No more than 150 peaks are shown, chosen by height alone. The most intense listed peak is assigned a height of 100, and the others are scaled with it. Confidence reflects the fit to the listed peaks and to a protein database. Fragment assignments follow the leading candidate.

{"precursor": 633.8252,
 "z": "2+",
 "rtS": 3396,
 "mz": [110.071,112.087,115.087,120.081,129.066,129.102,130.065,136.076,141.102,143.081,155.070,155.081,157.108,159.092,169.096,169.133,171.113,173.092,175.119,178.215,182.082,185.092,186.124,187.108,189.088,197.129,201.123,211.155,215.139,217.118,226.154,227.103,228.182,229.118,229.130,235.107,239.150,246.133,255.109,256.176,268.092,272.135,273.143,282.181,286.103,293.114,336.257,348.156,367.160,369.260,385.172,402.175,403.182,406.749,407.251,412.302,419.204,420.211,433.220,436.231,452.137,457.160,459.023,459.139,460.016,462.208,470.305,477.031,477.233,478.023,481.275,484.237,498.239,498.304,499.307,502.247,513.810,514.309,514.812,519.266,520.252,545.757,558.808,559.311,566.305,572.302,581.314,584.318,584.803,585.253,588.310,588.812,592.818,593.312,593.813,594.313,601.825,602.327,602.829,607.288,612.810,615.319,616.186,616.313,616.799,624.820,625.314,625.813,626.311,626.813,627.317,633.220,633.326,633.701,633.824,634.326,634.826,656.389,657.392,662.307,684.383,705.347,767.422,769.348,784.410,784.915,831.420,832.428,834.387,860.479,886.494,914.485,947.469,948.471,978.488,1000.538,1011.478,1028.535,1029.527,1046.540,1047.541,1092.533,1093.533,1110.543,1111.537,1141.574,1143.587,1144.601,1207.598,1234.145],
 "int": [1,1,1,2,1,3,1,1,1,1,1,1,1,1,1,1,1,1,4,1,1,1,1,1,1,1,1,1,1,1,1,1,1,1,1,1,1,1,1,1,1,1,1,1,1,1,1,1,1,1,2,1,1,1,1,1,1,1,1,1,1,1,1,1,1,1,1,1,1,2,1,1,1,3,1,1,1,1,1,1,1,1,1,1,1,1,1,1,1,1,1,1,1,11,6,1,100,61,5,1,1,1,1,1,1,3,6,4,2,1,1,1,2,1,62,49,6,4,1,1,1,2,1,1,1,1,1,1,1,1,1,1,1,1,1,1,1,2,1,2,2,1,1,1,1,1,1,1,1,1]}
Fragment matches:
m/z 112.087: imm(R-NH3)
m/z 120.081: imm(F)
m/z 157.108: y1-H2O
m/z 159.092: imm(W)
m/z 175.119: y1
m/z 228.182: a2
m/z 239.150: b2-NH3
m/z 256.176: b2
m/z 272.135: y2-NH3
m/z 369.260: b3
m/z 385.172: y5^2+
m/z 419.204: y3-NH3
m/z 436.231: y3
m/z 470.305: a4
m/z 481.275: b4-NH3
m/z 498.304: b4
m/z 499.307: b4 M+1
m/z 519.266: y4-CH4SO
m/z 601.825: precursor-CH4SO^2+
m/z 602.327: precursor-CH4SO^2+ M+1
m/z 602.829: precursor-CH4SO^2+ M+2
m/z 624.820: precursor-H2O^2+
m/z 625.314: precursor-NH3^2+
m/z 625.813: precursor-NH3^2+ M+1
m/z 626.311: precursor-NH3^2+ M+2
m/z 626.813: precursor-NH3^2+ M+3
m/z 633.824: precursor^2+
m/z 634.326: precursor^2+ M+1
m/z 634.826: precursor^2+ M+2
m/z 656.389: a5
m/z 657.392: a5 M+1
m/z 684.383: b5
m/z 705.347: y5-CH4SO
m/z 767.422: b6-CH4SO
m/z 769.348: y5
m/z 831.420: b6
m/z 832.428: b6 M+1
m/z 834.387: y6-CH4SO
m/z 914.485: b7-CH4SO
m/z 947.469: y7-CH4SO
m/z 948.471: y7-CH4SO M+1
m/z 978.488: b7
m/z 1011.478: y7
m/z 1028.535: b8-CH4SO
m/z 1046.540: y8-CH4SO
m/z 1047.541: y8-CH4SO M+1
m/z 1092.533: b8
m/z 1093.533: b8 M+1
m/z 1110.543: y8
m/z 1111.537: y8 M+1
Best match: RVLEWM[+15.9949]FNR 0.90
Modified residues: oxidation on M6
Precursor error: +1.5 ppm
Explained intensity: 80%
Bonds covered: 8 of 8
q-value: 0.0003
Protein: Phosphoenolpyruvate carboxykinase, cytosolic [GTP] (PCK1, P35558)
Stretches of unproven order: none

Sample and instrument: This sample is of Homo sapiens origin. The samples were not digested with a protease. Instrument used: Orbitrap Fusion Lumos. Fragmentation used: HCD.